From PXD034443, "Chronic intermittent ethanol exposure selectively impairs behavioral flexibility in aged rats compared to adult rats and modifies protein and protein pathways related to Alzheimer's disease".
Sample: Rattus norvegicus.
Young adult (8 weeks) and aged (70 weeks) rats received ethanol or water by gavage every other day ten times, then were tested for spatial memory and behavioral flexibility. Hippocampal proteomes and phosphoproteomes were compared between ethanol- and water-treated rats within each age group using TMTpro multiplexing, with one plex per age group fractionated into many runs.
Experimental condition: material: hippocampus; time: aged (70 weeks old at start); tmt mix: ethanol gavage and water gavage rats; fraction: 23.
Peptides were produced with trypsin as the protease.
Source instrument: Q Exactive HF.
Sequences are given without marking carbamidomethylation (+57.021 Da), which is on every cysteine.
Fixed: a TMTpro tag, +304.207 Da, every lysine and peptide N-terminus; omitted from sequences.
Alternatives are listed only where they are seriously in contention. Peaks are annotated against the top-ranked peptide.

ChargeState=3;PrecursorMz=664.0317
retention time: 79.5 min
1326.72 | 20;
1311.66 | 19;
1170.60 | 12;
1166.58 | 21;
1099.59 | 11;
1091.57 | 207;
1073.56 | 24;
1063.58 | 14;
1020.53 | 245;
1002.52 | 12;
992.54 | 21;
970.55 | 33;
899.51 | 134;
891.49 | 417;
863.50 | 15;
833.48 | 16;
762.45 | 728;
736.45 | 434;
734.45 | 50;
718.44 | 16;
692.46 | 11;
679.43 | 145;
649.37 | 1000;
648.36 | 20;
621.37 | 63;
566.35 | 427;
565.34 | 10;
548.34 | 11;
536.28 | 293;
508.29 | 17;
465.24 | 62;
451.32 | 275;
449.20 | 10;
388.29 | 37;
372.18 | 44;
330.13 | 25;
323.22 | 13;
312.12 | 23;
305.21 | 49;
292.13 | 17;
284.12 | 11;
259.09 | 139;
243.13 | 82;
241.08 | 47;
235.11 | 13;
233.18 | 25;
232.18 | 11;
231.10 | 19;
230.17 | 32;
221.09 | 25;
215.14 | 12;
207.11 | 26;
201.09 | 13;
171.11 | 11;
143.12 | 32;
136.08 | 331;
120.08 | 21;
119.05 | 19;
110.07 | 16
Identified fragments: y1 (451.32), y2 (566.35), y3 (679.43), y4 (736.45), y5 (899.51), y6 (970.55), y7 (1099.59), b1 (465.24), b2 (536.28), b3 (649.37), b4 (762.45), b5 (891.49), b6 (1020.53), b7 (1091.57), b9 (1311.66), y2-H2O (548.34), y4-H2O (718.44), b6-H2O (1002.52), b7-H2O (1073.56), a2 (508.29), a3 (621.37), a4 (734.45), a5 (863.50), a6 (992.54), a7 (1063.58), int. GL-CO (143.12), int. GL (171.11), int. EA (201.09), int. AY-CO (207.11), int. IE-CO (215.14), int. YG (221.09), int. EE-CO (231.10), int. AY (235.11), int. EE-H2O (241.08), int. IE (243.13), int. EE (259.09), int. AYG (292.13), int. EEA-H2O (312.12), int. EEA (330.13), int. IEE (372.18), int. YGLD (449.20), Imm-Y (136.08), tag ion (305.21)
Peptide: CALIEEAYGLDK 0.99
Modifications: only the fixed ones; Chemical formula: C76[13C]14H146N16[15N]4O27S; Theoretical neutral mass: 1989.0738 Da; Precursor error: -0.3 ppm; Intensity explained: 95%; Backbone bonds with an ion: 11 of 11; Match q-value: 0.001; Measured neutral mass: 1989.073 Da; Order taken from the database: none